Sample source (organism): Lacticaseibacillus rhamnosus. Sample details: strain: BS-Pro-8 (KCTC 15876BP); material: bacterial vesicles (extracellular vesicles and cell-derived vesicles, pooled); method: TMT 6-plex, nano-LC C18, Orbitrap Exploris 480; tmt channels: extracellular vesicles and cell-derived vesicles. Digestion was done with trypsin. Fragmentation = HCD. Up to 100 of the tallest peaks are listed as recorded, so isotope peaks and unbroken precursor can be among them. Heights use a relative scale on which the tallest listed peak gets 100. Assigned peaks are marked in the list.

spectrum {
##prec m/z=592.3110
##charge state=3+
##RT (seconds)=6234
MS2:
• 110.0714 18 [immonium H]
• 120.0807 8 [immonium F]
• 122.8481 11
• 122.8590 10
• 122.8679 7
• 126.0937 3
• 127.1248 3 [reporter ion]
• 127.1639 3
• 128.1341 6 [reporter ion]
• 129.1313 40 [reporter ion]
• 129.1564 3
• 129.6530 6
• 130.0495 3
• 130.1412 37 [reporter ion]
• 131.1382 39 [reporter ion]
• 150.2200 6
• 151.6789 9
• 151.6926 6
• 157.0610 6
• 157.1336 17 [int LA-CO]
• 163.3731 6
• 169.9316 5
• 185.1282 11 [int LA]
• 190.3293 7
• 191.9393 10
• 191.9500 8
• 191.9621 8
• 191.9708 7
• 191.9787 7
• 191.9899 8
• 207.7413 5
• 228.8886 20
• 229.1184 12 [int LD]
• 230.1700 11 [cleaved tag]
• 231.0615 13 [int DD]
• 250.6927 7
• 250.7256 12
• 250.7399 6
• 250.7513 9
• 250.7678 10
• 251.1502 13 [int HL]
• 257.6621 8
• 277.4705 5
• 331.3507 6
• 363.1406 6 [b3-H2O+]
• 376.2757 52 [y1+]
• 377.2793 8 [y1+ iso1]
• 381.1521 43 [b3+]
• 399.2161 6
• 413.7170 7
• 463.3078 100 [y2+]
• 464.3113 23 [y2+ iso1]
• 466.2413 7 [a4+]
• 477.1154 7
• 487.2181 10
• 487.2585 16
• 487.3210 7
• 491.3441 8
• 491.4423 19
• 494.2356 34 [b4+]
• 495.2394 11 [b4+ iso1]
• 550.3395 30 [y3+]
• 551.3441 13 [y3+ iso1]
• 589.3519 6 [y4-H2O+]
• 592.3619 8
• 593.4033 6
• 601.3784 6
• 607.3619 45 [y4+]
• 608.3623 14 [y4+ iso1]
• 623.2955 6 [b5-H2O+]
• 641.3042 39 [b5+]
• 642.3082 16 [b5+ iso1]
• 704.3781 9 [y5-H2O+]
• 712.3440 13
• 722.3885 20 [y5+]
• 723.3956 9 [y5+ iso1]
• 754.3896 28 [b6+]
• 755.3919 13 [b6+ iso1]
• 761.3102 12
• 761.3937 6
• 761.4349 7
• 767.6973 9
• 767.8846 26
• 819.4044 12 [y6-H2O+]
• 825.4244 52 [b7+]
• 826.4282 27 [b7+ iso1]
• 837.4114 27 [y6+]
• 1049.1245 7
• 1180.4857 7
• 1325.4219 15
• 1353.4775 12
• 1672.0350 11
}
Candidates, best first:
1. DQHLFLALDDGSSK[+229.1629] [confident]
PTMs: a TMT 6/10/11-plex tag on K14
Formula: C75[13C]4H124N19[15N]O26
Theoretical neutral mass: 1773.9100 Da
Matched intensity: 66%
Bonds covered: 11 of 13
Measured neutral mass: 1773.911 Da
Order not fixed by the main ion series: D1-H3